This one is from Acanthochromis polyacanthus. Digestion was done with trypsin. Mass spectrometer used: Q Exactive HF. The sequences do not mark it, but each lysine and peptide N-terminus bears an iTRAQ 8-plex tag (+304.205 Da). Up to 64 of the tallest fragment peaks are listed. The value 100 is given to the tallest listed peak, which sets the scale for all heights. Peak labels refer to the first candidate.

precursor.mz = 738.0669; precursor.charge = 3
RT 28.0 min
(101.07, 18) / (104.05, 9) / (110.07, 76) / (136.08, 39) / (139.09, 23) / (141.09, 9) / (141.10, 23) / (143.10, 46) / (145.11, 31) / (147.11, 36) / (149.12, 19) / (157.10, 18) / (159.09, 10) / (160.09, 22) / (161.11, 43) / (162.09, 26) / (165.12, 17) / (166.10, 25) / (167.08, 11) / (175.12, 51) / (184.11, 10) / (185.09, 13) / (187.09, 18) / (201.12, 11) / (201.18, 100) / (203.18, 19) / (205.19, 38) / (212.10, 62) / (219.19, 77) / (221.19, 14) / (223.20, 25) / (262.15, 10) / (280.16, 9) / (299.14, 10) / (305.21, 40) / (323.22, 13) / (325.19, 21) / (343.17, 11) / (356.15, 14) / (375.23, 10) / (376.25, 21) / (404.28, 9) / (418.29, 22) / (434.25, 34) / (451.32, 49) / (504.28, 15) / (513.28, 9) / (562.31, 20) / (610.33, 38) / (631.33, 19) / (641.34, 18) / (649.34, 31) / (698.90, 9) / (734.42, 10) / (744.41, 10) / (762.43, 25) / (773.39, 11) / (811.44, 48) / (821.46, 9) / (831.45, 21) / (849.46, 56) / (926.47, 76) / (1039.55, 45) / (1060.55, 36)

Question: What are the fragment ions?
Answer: 926.47 y8, 110.07 H immonium, 849.46 b5, 175.12 y1, 811.44 y7, 1039.55 y9, 1060.55 b7, 434.25 b1, 649.34 b3, 762.43 b4, 325.19 internal PNI, 831.45 b5-H2O, 562.31 b2, 631.33 b3-H2O, 101.07 Q immonium, 641.34 y5, 504.28 y4, 375.23 y3, 262.15 y2, 299.14 internal SPN, 744.41 b4-H2O, 821.46 a5

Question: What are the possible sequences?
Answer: EQSLSPNILN[+0.9840]GLHEISR
Chance of being right: 99%
Lower-ranked matches: none in contention